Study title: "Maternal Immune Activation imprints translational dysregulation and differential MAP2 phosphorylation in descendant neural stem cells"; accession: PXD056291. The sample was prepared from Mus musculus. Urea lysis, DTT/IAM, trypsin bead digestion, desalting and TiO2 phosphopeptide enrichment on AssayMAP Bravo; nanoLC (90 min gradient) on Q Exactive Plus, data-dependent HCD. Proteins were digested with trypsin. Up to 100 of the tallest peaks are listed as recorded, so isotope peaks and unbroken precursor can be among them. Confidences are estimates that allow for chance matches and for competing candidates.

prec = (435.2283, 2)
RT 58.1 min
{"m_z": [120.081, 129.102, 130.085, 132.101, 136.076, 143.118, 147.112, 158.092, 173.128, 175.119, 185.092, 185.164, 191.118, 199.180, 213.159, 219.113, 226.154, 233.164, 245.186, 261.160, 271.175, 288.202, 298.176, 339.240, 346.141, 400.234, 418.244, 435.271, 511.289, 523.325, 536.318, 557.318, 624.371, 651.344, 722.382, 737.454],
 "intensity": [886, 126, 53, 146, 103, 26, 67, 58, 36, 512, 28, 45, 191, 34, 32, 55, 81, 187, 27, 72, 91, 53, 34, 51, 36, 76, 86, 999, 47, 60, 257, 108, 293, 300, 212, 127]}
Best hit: FADNFKK
Confidence in the match: 95%
Alternatives: none
Elemental formula: C41H60N10O11 | Backbone bonds with an ion: 4 of 6 | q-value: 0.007 | Protein: E3 ubiquitin-protein ligase DTX3L (Dtx3l, Q3UIR3) | Protein's organism: Mus musculus | Precursor neutral mass: 868.442 Da | Residues whose order the peaks leave open: N4-K6
Fragment matches: imm. F at 120.081 | y1-H2O at 129.102 | y1-NH3 at 130.085 | y1 at 147.112 | a2 at 191.118 | b2 at 219.113 | y4 at 536.318 | y5 at 651.344 | y6 at 722.382